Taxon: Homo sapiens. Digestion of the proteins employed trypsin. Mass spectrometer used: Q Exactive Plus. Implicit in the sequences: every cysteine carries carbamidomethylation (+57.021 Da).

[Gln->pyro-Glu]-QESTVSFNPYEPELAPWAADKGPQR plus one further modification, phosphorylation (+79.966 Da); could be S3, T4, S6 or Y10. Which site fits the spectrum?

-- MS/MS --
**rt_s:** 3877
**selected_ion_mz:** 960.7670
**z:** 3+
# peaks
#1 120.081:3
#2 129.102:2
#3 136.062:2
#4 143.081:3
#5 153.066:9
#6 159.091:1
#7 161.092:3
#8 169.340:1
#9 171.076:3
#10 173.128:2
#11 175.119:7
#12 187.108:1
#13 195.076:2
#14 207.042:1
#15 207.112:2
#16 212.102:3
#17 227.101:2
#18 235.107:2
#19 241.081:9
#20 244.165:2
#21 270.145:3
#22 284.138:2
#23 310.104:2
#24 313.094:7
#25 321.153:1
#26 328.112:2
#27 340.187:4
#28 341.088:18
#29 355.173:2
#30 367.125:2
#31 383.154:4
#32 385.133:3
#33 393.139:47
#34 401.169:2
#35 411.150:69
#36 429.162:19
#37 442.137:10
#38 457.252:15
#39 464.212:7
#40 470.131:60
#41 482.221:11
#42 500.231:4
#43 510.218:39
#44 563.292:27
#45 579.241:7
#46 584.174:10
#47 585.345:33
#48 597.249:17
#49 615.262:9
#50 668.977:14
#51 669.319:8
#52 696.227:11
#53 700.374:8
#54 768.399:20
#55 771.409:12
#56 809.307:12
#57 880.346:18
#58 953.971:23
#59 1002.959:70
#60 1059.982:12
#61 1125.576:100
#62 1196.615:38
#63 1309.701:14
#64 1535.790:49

The site is Y10, that is, [Gln->pyro-Glu]-QESTVSFNPY[Phospho]EPELAPWAADKGPQR. Ion(s) b6+ at 615.262, y17++ at 1002.959 and y18++ at 1059.982: match for Y10, no match for S6. b4+ at 429.162, y17++ at 1002.959 and y18++ at 1059.982 can be explained by Y10 but not by T4. Y10, not S3, is consistent with b4+ at 429.162, y17++ at 1002.959 and y18++ at 1059.982.

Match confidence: 99%
Labelled peaks: 175.119 [y1+], 457.252 [y4+], 585.345 [y5+], 700.374 [y6+], 771.409 [y7+], 1125.576 [y10+], 563.292 [y10++], 1196.615 [y11+], 1309.701 [y12+], 1535.790 [y14+], 768.399 [y14++], 1002.959 [y17++], 1059.982 [y18++], 241.081 [b2+], 328.112 [b3+], 429.162 [b4+], 615.262 [b6+], 310.104 [b3-H2O+], 411.150 [b4-H2O+], 510.218 [b5-H2O+], 597.249 [b6-H2O+], 401.169 [a4+], 143.081 [internal AA], 187.108 [internal VS], 207.112 [internal SF-CO], 212.102 [internal NP], 227.101 [internal EP], 235.107 [internal SF], 284.138 [internal PW], 313.094 [internal PY[Phospho]-CO], 340.187 [internal PEL], 341.088 [internal PY[Phospho]], 355.173 [internal APW], 470.131 [internal PY[Phospho]E], 584.174 [internal NPY[Phospho]E], 696.227 [internal PY[Phospho]EPE], 809.307 [internal PY[Phospho]EPEL], 120.081 [imm F], 159.091 [imm W]